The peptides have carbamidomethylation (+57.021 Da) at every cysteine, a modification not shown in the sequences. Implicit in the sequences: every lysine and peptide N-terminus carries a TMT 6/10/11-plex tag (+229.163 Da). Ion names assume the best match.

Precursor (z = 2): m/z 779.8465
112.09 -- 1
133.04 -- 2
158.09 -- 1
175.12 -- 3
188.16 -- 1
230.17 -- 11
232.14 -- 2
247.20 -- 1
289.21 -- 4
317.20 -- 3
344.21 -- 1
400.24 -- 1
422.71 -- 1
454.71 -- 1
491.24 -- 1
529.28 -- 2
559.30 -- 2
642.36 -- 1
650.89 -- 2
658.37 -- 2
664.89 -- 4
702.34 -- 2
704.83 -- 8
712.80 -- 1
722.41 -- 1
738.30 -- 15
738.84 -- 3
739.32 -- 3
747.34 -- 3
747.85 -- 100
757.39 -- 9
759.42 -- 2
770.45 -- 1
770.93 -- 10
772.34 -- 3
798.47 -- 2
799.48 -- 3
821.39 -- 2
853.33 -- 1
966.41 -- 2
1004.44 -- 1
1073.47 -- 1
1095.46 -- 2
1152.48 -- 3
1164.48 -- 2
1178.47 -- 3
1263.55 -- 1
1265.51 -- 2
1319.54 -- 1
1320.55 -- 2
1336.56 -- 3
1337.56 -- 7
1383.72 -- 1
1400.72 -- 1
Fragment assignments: 175.12 (y1 +R); 232.14 (y2 +G); 491.24 (y4 +CV); 738.30 (y6 +SC); 853.33 (y7 +D); 966.41 (y8 +L); 1095.46 (y9 +E); 317.20 (b1 +S); 821.39 (b5); 158.09 (y1-NH3); 400.24 (b2-CH4SO); 529.28 (b3-CH4SO); 642.36 (b4-CH4SO); 757.39 (b5-CH4SO); 1164.48 (b8-CH4SO); 1263.55 (b9-CH4SO); 289.21 (a1); 747.85 (precursor-CH4SO++); 112.09 (Imm-R-NH3); 133.04 (Imm-C(cam)); 230.17 (whole tag)
Sequence: SM(+15.99)ELDSCCVGR, 0.90
Modified residues: oxidation on M2
Chemical formula: C57[13C]4H104N17[15N]O23S3
Precursor error: -0.3 ppm
Matched intensity: 66%
Precursor neutral mass: 1557.678 Da
Order not shown by the fragments: S6-C7, C8-V9

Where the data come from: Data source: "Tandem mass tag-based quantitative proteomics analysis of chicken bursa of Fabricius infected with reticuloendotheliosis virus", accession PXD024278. The biological source of the sample is Gallus gallus. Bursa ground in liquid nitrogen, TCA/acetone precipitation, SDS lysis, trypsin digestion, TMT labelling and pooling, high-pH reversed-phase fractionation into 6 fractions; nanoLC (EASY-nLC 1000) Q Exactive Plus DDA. The sample: strain: specific-pathogen-free chicken; material: bursa of Fabricius; fraction: 5. The protein sample was treated with trypsin for digestion. Run on Q Exactive Plus, fragmented with HCD.